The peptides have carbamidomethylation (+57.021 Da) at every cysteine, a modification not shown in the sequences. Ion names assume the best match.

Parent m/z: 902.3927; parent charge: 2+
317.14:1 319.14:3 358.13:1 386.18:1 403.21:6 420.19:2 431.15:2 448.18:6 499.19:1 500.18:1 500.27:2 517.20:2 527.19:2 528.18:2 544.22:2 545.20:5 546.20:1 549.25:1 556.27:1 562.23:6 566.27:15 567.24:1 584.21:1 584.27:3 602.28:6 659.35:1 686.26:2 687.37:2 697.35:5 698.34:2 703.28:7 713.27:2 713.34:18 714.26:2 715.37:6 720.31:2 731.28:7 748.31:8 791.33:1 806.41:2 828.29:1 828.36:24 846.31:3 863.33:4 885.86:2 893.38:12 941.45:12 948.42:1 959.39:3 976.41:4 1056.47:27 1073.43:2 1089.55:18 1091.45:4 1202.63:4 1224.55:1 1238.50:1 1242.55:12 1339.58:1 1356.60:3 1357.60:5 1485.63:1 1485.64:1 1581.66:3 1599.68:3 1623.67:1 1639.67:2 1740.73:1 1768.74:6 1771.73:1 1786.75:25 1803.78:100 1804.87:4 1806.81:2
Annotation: 403.21: y3 +NNR | 566.27: y4 +Y | 713.34: y5 +F | 828.36: y6 +D | 941.45: y7 +L | 1056.47: y8 +D | 1242.55: y9 +W | 1356.60: y10 +N | 1485.64: y11 +E | 1599.68: y12 +N | 319.14: b3 +FGN | 448.18: b4 +E | 562.23: b5 +N | 748.31: b6 +W | 863.33: b7 +D | 976.41: b8 +L | 1091.45: b9 +D | 1238.50: b10 +F | 386.18: y3-NH3 | 1224.55: y9-H2O | 1339.58: y10-NH3 | 1639.67: y13-NH3 | 431.15: b4-NH3 | 544.22: b5-H2O | 545.20: b5-NH3 | 731.28: b6-NH3 | 846.31: b7-NH3 | 959.39: b8-NH3 | 1073.43: b9-H2O | 420.19: a4 | 720.31: a6 | 948.42: a8 | 893.38: precursor-H2O 2+ | 1803.78: precursor | 358.13: internal NEN
Peptide call: FGNENWDLDFYNNR (prob. 0.99)
Modifications: none | Formula: C81H106N22O26 | Precursor mass error: +3.3 ppm | Explained intensity: 70% | Bonds covered: 10 of 13 | Protein match: SusC/RagA family TonB-linked outer membrane protein (D1632_13015, A0A3M7L928) | Taxon: Chryseobacterium nematophagum | Stretches of unproven order: F1-G2, N12-R14
Probable co-eluting peptide: SQTADVIPWFNQVGGGK, 2+, precursor 902.46. Ions: 317.14: b3 | 602.28: b6 | 659.35: y7 | 715.37: b7 | 806.41: y8 | 1089.55: y10 | 1202.63: y11

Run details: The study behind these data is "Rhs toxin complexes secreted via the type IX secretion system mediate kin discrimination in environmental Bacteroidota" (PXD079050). Species: Chryseobacterium nematophagum. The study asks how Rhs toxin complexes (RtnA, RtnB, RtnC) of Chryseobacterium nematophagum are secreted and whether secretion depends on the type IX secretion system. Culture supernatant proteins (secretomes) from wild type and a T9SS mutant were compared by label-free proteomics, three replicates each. Sample details: material: culture supernatant (secreted proteins); time: overnight culture; extract: TCA precipitation. Enzyme: trypsin. Instrument of acquisition: timsTOF HT.